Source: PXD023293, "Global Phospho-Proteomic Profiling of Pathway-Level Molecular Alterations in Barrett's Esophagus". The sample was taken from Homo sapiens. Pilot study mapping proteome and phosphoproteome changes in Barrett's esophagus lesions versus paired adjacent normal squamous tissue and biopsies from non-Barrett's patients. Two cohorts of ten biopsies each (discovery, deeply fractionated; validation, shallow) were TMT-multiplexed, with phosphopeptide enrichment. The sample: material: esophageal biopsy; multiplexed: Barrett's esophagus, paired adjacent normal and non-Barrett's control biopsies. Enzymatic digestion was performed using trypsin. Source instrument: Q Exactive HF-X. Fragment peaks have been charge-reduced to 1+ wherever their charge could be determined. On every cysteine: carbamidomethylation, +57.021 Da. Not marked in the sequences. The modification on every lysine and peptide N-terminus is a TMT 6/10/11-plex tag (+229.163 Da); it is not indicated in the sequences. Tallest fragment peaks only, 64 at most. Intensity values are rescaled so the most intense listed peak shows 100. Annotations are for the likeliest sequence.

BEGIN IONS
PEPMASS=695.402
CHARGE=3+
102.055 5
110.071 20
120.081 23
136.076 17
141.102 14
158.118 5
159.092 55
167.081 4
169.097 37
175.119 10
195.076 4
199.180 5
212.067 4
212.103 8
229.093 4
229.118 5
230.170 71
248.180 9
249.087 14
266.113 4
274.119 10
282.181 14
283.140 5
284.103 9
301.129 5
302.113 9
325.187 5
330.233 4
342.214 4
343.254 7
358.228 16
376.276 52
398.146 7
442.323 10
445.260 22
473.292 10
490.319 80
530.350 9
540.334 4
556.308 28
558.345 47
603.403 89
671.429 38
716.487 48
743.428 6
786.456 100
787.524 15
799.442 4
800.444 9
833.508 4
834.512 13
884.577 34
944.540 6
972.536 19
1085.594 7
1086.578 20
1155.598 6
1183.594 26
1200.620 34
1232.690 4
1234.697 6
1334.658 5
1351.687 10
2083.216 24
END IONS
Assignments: 141.102 -> internal-PA-CO; 159.092 -> Imm-W; 169.097 -> internal-PA; 212.103 -> internal-NP; 229.093 -> internal-NN; 229.118 -> internal-ID; 230.170 -> intact tag; 274.119 -> internal-DW-CO; 282.181 -> internal-PAI; 283.140 -> internal-NPA; 301.129 -> internal-WN; 302.113 -> internal-DW; 330.233 -> a1; 358.228 -> b1; 376.276 -> y1; 445.260 -> b2; 473.292 -> y2-NH3; 490.319 -> y2; 530.350 -> a3; 540.334 -> b3-H2O; 558.345 -> b3; 603.403 -> y3; 671.429 -> b4; 716.487 -> y4; 786.456 -> b5; 787.524 -> y5; 884.577 -> y6; 944.540 -> a6; 972.536 -> b6; 1086.578 -> b7; 1183.594 -> b8-NH3; 1200.620 -> b8; 1351.687 -> b10-NH3
Peptide matches:
1. QSLIDWNNPAIINK (confidence 99%)
Mods: only the fixed ones; Molecular formula: C89[13C]8H156N22[15N]2O26; Calculated monoisotopic mass: 2083.1832 Da; Intensity explained: 77%; Backbone bonds with an ion: 13 of 13; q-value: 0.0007; Taxon: Homo sapiens; Observed mass: 2083.184 Da